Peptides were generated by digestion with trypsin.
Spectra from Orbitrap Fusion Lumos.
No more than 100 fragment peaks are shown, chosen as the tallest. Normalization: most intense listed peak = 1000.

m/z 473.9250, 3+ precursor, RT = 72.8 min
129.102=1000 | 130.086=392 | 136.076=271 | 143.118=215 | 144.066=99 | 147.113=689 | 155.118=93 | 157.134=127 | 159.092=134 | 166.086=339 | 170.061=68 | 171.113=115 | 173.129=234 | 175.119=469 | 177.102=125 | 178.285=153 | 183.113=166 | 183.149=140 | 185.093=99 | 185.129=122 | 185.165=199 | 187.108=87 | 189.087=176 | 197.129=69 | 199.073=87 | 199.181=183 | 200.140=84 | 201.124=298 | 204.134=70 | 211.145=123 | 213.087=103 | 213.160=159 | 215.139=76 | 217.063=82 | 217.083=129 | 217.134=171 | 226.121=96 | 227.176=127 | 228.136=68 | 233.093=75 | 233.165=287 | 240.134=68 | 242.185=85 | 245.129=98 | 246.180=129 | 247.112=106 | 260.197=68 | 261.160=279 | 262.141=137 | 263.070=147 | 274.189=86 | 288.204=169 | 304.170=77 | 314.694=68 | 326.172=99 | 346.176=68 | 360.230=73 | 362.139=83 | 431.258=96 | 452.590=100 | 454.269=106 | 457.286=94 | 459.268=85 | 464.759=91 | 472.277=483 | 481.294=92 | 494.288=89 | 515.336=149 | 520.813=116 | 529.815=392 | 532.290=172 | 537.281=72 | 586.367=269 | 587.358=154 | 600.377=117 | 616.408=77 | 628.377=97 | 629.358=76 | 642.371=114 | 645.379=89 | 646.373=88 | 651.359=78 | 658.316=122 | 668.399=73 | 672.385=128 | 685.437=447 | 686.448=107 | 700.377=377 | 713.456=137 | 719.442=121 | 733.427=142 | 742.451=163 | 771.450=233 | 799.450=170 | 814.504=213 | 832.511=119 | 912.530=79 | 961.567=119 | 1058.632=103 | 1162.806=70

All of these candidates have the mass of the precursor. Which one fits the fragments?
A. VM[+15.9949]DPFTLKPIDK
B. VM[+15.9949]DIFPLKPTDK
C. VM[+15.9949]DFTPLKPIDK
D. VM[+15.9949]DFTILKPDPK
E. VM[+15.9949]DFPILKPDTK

The answer is VM[+15.9949]DPFTLKPIDK, option A.

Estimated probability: 99%
Assigned peaks:
y1	147.113
y2	262.141
y4	472.277
y5	600.377
y6	713.456
y7	814.504
y8	961.567
y8^2	481.294
y9	1058.632
y9^2	529.815
b2	247.112
b3	362.139
y1-18	129.102
y1-17	130.086
y4-18	454.269
y9-18^2	520.813
b2-64	183.113
prec-64^3	452.590
internal-PID	326.172
internal-PFT	346.176
internal-PFTLK	587.358